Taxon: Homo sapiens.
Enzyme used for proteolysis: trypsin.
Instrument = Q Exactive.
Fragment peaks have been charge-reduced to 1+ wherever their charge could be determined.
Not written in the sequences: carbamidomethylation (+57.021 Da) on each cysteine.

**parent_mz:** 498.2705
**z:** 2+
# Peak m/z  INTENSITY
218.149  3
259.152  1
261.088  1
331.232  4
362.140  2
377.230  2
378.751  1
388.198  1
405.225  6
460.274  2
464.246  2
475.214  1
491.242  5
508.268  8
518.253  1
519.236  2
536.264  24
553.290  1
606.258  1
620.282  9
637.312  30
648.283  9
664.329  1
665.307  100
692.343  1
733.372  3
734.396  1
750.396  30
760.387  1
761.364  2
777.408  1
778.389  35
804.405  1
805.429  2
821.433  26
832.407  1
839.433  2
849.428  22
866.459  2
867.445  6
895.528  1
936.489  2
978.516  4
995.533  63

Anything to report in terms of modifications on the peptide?
Nope.

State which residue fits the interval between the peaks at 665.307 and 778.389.
Difference 113.082, in line with leucine or isoleucine (L/I) (residue mass 113.084).

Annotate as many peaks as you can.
{"y2 +AK": 218.149, "y3 +L": 331.232, "y4 +E": 460.274, "y7 +FTM": 839.433, "b3 +RFT": 405.225, "b4 +M": 536.264, "b5 +E": 665.307, "b6 +L": 778.389, "b7 +A": 849.428, "b3-NH3": 388.198, "b4-H2O": 518.253, "b4-NH3": 519.236, "b5-NH3": 648.283, "b6-H2O": 760.387, "b6-NH3": 761.364, "b7-NH3": 832.407, "a3": 377.230, "a4": 508.268, "a5": 637.312, "a6": 750.396, "a7": 821.433, "p": 995.533, "ME internal": 261.088, "TME internal": 362.140}

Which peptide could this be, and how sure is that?
RFTMELAK
How sure: 0.99

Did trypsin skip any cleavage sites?
Cleavage was missed after R1, for a total of 1.

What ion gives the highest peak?
At m/z 665.307 the ion is b5, which denotes the first 5 residues (RFTME), charge 1+.

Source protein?
Glutamate dehydrogenase 2, mitochondrial (GLUD2, P49448), residues 204 to 211; the same sequence is also encoded elsewhere (other genes: 1).

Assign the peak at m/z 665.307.
It is b5 at m/z 665.307: the first 5 residues (RFTME), charge 1+.